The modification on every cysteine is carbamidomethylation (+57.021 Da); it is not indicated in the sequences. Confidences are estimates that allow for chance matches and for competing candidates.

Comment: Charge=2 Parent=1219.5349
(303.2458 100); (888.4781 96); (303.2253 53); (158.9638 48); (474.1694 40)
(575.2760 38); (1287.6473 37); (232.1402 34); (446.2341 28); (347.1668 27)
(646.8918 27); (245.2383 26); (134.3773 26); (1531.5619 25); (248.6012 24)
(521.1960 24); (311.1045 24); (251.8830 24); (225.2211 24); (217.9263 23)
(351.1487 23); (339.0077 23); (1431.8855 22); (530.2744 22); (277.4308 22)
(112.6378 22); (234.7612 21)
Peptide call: M[Oxidation]YYGPDNFM[Oxidation]GNEVSLLEVDGR
Confidence: 90%
PTMs: oxidation on M1 and oxidation on M9
Elemental formula: C105H156N26O37S2
Precursor mass error: -0.6 ppm
Backbone bonds with an ion: 8 of 20
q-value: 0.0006
Neutral mass: 2437.055 Da
Peaks accounted for:
(303.2458 100) unknown; (888.4781 96) y8; (303.2253 53) unknown; (158.9638 48) unknown; (474.1694 40) b3
(575.2760 38) y5; (1287.6473 37) y12; (232.1402 34) y2; (446.2341 28) y4; (347.1668 27) y3
(646.8918 27) unknown; (245.2383 26) unknown; (134.3773 26) unknown; (1531.5619 25) unknown; (248.6012 24) unknown
(521.1960 24) unknown; (311.1045 24) b2; (251.8830 24) unknown; (225.2211 24) unknown; (217.9263 23) unknown
(351.1487 23) unknown; (339.0077 23) unknown; (1431.8855 22) unknown; (530.2744 22) unknown; (277.4308 22) unknown
(112.6378 22) unknown; (234.7612 21) unknown

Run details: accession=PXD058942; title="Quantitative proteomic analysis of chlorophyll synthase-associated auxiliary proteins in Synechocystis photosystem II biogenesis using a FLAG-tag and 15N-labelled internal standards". Sample source (organism): Synechocystis sp. PCC 6803. The proteins had been digested by trypsin. Instrument: Q Exactive HF.